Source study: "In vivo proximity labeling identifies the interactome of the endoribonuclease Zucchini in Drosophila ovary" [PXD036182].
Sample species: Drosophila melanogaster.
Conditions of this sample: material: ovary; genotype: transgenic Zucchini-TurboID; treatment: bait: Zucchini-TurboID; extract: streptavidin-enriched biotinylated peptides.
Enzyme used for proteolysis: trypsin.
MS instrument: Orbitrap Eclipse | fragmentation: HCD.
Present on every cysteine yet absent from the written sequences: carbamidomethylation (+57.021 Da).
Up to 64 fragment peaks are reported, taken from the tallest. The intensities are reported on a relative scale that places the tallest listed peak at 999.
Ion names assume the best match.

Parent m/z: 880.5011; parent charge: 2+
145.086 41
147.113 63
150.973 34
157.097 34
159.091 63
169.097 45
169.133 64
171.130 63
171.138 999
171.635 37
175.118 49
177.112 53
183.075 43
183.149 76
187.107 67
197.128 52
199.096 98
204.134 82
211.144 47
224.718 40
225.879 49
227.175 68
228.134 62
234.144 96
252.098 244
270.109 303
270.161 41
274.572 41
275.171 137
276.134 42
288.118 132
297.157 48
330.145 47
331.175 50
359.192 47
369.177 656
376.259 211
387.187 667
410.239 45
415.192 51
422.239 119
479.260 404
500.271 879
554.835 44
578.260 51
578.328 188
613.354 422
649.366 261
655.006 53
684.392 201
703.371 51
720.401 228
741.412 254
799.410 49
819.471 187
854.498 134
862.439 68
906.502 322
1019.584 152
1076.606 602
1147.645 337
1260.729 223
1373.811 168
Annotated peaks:
- b5, 500.271
- b4, 387.187
- b4-H2O, 369.177
- y12, 1076.606
- b6, 613.354
- y5, 479.260
- y13, 1147.645
- y10, 906.502
- b3-H2O, 270.109
- y7, 649.366
- b8, 741.412
- y8, 720.401
- y14, 1260.729
- b7, 684.392
- y6, 578.328
- y9, 819.471
- y15, 1373.811
- y11, 1019.584
- y3, 275.171
- b9, 854.498
- b3, 288.118
- y4, 422.239
- y2, 204.134
- int IL, 227.175
- y2-NH3, 187.107
- y1, 147.113
- int AVG, 228.134
- y8-NH3, 703.371
- a4, 359.192
- y9++, 410.239
- b2-H2O, 183.075
- int GFA, 276.134
- int VG, 157.097
Top hit: [+42.0106]-ASSVILAGLSVAAVGFAGK
P(correct): 99%
Share of listed intensity explained: 72%
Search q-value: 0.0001
From protein: Mitochondrial import inner membrane translocase subunit TIM14 (Tim14, Q9VTJ8)
Neutral mass: 1758.988 Da